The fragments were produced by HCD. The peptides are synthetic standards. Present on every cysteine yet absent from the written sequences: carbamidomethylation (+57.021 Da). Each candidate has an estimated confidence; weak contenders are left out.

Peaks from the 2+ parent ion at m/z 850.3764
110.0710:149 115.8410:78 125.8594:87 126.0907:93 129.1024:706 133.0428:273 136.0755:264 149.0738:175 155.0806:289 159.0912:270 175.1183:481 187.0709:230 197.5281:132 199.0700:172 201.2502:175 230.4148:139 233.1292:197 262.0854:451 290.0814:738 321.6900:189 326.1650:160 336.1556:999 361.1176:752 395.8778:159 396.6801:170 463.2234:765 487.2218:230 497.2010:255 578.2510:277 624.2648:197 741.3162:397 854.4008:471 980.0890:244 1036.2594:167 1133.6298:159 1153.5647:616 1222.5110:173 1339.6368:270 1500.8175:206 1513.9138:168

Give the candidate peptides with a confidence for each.
CEAWGNKLYDSSNR (near certain)

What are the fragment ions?
y4 at 463.22; b3 at 361.12; b2 at 290.08; y10 at 1153.56; y1 at 175.12; y7 at 854.40; a2 at 262.09; y6 at 741.32; y5 at 578.25; a1 at 133.04; Imm-W at 159.09; y11 at 1339.64; Imm-Y at 136.08

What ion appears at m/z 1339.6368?
The identity of the m/z 1339.6368 peak is y11: the last 11 residues (WGNKLYDSSNR), charge 1+.

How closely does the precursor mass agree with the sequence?
Theory gives m/z 850.3783; the error is then -2.2 ppm.

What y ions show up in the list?
y1, y4, y5, y6, y7, y10 and y11.